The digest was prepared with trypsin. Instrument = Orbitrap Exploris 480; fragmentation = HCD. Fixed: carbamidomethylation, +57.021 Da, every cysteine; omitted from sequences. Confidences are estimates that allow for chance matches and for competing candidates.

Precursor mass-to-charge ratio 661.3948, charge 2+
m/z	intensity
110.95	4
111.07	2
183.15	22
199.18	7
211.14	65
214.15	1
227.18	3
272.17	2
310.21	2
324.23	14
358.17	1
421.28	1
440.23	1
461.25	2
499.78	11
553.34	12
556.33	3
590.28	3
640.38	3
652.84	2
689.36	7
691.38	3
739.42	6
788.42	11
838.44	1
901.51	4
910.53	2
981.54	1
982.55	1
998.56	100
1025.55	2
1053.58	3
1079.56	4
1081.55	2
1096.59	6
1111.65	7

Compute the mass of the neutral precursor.
1320.775 Da, obtained as 2 × (m/z − 1.00728).

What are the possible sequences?
PLIPIVVEQTGR
P(correct): 0.99

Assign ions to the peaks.
y9 (998.56), b2 (211.14), a2 (183.15), b3 (324.23), y9(2+) (499.78), y7 (788.42), int. LI-28 (199.18), y6 (689.36), y10 (1111.65), y8 (901.51), int. LI (227.18), y10(2+) (556.33), y5 (590.28), int. PIV (310.21), y4 (461.25), b4 (421.28), y9-17 (981.54)